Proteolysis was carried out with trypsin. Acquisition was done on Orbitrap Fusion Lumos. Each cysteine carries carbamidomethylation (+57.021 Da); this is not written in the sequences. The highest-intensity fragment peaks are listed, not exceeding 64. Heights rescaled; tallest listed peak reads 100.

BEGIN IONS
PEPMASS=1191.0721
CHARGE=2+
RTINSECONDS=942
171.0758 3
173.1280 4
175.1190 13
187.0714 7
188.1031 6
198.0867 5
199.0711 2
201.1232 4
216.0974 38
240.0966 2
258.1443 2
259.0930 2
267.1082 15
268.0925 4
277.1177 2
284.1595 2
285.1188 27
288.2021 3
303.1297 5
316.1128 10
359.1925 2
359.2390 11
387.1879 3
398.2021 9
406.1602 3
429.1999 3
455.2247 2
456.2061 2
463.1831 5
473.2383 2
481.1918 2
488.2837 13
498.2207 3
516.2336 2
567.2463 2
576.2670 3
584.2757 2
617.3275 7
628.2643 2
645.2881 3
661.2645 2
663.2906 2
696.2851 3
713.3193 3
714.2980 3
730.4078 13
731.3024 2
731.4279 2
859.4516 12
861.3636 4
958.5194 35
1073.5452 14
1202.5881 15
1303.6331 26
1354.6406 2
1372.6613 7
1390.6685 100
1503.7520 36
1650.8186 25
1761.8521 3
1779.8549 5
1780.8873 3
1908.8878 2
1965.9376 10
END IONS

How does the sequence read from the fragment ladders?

For the precursor at m/z 1191.0721 in charge state 2+, the neutral mass is 2380.130 Da.

Stepping through the y ions from the C-terminus, beginning from water plus a proton (19.018):
y1 175.1190: +156.1012 = R
y2 288.2021: +113.0831 = L/I
y3 359.2390: +71.0369 = A
y4 488.2837: +129.0447 = E
y5 617.3275: +129.0438 = E
y6 730.4078: +113.0803 = L/I
y7 859.4516: +129.0438 = E
y8 958.5194: +99.0678 = V
y9 1073.5452: +115.0258 = D
y10 1202.5881: +129.0429 = E
y11 1303.6331: +101.0450 = T
y12 1390.6685: +87.0354 = S
y13 1503.7520: +113.0835 = L/I
y14 1650.8186: +147.0666 = F
y15 1779.8549: +129.0363 = E
y(n) 1965.9376: +186.0827 = possibly W, or A + D, or E + G, or S + V (order not shown)
MH+ exceeds the last y ion by 415.20, corresponding to residues left unassigned

b ladder, read from the N-terminal end, beginning with a proton (1.007):
b2 216.0974: +215.0901 = possibly N + T, or Q + S (order not shown)
b3 303.1297: +87.0323 = S
b5 473.2383: +170.1086 = possibly A + V, or G + L/I (order not shown)

Between the cleavages of b 303.1297 and y 1965.9376, by the precursor mass: 113.08 = L/I
Between the cleavages of b 473.2383 and y 1965.9376, by the precursor mass: 57.03 = G
Between the cleavages of b 473.2383 and y 1779.8549, by the precursor mass: 129.05 = E

Together the steps give (215.0901 Da)SLGEEFLSTEDVELEEALR, with each open stretch written as its mass. I and L are not distinguished.

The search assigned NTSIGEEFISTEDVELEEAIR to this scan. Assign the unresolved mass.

215.0901 Da is NT, whose residues add up to 215.091.
Total: 2380.128 Da calculated, 2380.130 Da from the precursor.

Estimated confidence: 99%
Fragment ions:
175.1190: y1
288.2021: y2
359.2390: y3
488.2837: y4
617.3275: y5
730.4078: y6
859.4516: y7
958.5194: y8
1073.5452: y9
1202.5881: y10
1303.6331: y11
1390.6685: y12
1503.7520: y13
1650.8186: y14
1779.8549: y15
1965.9376: y17
216.0974: b2
303.1297: b3
473.2383: b5
1372.6613: y12-H2O
1761.8521: y15-H2O
198.0867: b2-H2O
199.0711: b2-NH3
285.1188: b3-H2O
398.2021: b4-H2O
455.2247: b5-H2O
456.2061: b5-NH3
714.2980: b7-NH3
861.3636: b8-NH3
188.1031: a2
173.1280: internal SI-CO
187.0714: internal GE
201.1232: internal SI
258.1443: internal SIG
259.0930: internal EE
277.1177: internal EF
316.1128: internal GEE
359.1925: internal TSIG
387.1879: internal SIGE
406.1602: internal EEF
429.1999: internal IGEE
463.1831: internal GEEF